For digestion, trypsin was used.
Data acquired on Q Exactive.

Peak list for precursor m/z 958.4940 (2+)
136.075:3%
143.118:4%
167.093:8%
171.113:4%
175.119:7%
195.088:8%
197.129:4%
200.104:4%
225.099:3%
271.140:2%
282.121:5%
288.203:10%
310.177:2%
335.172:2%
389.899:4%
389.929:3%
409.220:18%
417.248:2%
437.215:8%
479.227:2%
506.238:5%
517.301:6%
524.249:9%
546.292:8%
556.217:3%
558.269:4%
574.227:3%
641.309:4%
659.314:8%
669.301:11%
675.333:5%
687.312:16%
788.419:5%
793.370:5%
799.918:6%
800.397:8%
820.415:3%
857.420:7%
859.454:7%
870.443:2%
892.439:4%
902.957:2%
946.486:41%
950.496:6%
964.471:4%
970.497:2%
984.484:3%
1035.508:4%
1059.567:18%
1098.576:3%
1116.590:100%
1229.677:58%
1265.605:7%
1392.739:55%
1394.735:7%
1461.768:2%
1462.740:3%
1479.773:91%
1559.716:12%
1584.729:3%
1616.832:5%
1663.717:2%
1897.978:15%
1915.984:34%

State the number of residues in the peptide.
Residues: 17.

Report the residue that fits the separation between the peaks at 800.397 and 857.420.
A difference of 57.023 is observed; it matches glycine (G), residue mass 57.021.

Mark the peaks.
175.12 = y1+ +R | 288.20 = y2+ +I | 417.25 = y3+ +E | 546.29 = y4+ +E | 675.33 = y5+ +E | 788.42 = y6+ +L | 859.45 = y7+ +A | 946.49 = y8+ +S | 1059.57 = y9+ +I | 1116.59 = y10+ +G | 1229.68 = y11+ +L | 1392.74 = y12+ +Y | 1479.77 = y13+ +S | 1616.83 = y14+ +H | 437.22 = b4+ | 524.25 = b5+ +S | 687.31 = b6+ +Y | 800.40 = b7+ +L | 857.42 = b8+ +G | 970.50 = b9+ +I | 1098.58 = y10-H2O+ | 1461.77 = y13-H2O+ | 1462.74 = y13-NH3+ | 799.92 = y14-H2O++ | 506.24 = b5-H2O+ | 669.30 = b6-H2O+ | 409.22 = a4+ | 659.31 = a6+ | 1915.98 = p+ | 143.12 = LG-CO internal | 167.09 = GH-CO internal | 171.11 = LG internal | 195.09 = GH internal | 225.10 = HS internal | 282.12 = GHS internal | 136.08 = imm(Y)

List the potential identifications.
IEGHSYLGISALEEEIR
Probability: 99%
Not ruled out: -

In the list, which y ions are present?
y1, y2, y3, y4, y5, y6, y7, y8, y9, y10, y11, y12, y13 and y14.

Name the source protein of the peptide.
Pyruvate, phosphate dikinase (FUT82_10535, A0AAE6IU69, Treponema phagedenis), residues 717 to 733 (shared; other genes: 1).